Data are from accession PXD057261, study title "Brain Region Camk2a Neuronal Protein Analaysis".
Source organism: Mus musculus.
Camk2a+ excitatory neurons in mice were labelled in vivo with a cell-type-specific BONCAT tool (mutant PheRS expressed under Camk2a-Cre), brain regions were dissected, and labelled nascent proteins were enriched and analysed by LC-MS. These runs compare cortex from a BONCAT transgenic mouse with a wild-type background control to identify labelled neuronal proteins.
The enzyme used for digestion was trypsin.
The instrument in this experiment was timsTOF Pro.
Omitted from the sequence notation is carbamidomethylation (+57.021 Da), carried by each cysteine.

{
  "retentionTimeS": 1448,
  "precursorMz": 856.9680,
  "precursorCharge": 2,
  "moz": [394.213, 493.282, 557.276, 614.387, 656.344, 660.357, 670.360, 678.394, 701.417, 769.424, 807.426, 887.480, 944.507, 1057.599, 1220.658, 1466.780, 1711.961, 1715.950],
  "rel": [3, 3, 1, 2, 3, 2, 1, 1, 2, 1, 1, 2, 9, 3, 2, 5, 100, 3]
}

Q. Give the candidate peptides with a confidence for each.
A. VFFVYIGGESPLKEK (firm)

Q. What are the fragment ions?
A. b3 (394.213) | b4 (493.282) | internal FFVY (557.276) | y5 (614.387) | b5 (656.344) | y12^2 (660.357) | y6 (701.417) | b6 (769.424) | y14^2 (807.426) | y8 (887.480) | y9 (944.507) | y10 (1057.599) | y11 (1220.658) | y13 (1466.780)

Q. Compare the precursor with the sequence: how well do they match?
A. The theoretical m/z is 856.9665, which gives an error of +1.7 ppm.

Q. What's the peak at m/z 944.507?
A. Peak at m/z 944.507, assigned y9: the last 9 residues (GGESPLKEK), charge 1+.

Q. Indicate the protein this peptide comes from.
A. Protein disulfide-isomerase TMX3 (Tmx3, Q8BXZ1), residues 155 to 169.